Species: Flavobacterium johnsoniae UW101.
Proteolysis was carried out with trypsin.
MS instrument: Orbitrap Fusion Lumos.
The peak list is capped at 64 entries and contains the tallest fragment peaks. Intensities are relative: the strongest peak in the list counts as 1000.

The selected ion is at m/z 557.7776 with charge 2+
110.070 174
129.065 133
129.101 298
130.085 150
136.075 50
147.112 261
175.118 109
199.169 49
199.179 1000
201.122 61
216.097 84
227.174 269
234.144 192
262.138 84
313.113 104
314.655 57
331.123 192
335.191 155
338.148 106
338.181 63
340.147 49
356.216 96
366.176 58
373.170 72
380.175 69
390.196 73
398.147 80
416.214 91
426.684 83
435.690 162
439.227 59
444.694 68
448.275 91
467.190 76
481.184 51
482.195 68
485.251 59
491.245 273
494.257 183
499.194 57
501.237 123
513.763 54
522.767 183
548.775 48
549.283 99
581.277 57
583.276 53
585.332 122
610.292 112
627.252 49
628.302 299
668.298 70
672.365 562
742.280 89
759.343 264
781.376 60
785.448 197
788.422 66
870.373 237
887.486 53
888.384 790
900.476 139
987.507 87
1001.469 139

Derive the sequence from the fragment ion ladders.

Precursor at m/z 557.7776 and 2+, hence neutral mass 1113.541 Da.

y series, C-terminal residue first, counted from water plus a proton (19.018):
y1 147.112: +128.094 = K
y2 262.138: +115.026 = D
y3 390.196: +128.058 = Q
y4 491.245: +101.049 = T
y5 628.302: +137.057 = H
y6 759.343: +131.041 = M
y7 888.384: +129.041 = E
y8 1001.469: +113.085 = L/I
Interval from the last y ion to the full peptide (MH+): 113.08 = L/I

b series | from N-terminus | start H+ (1.007):
b2 227.174: +226.167 = possibly L/I + L/I
b3 356.216: +129.042 = E

Peptide: LIEMHTQDK | calculated mass: 1113.549 Da. The mass differences alone cannot distinguish L from I.

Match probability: 99%
Peak annotations: 199.179 -> a2, 888.384 -> y7, 628.302 -> y5, 129.101 -> y1-H2O, 491.245 -> y4, 227.174 -> b2, 759.343 -> y6, 147.112 -> y1, 870.373 -> y7-H2O, 110.070 -> Imm-H, 435.690 -> y7-H2O++, 130.085 -> y1-NH3, 1001.469 -> y8, 501.237 -> y8++, 610.292 -> y5-H2O, 356.216 -> b3, 262.138 -> y2, 398.147 -> internal EMH, 390.196 -> y3, 373.170 -> y3-NH3, 380.175 -> y6++, 444.694 -> y7++, 482.195 -> internal HTQD, 499.194 -> internal EMHT, 314.655 -> y5++, 548.775 -> parent-H2O++